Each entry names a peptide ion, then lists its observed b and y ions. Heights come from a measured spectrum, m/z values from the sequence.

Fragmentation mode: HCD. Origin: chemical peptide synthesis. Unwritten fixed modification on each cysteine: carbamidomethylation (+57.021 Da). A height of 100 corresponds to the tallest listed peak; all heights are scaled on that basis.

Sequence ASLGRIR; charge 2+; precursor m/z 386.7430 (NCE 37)
159.076	22	b2
175.119	100	y1
288.203	17	y2
307.708	18	y5(2+)
351.224	44	y6(2+)
485.283	25	b5
501.326	11	y4
614.410	10	y5

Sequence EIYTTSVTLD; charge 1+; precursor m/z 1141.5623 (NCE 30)
243.134	100	b2
247.129	10	y2
406.197	81	b3
447.245	5	y4
507.245	67	b4
608.293	18	b5
695.325	15	b6
794.393	6	b7
895.441	11	b8

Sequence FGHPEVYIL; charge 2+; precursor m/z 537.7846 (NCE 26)
132.102	31	y1
245.186	13	y2
342.156	6	b3
415.695	8	b7(2+)
472.237	3	b8(2+)
568.251	2	b5
667.320	17	b6
830.383	100	b7
943.467	48	b8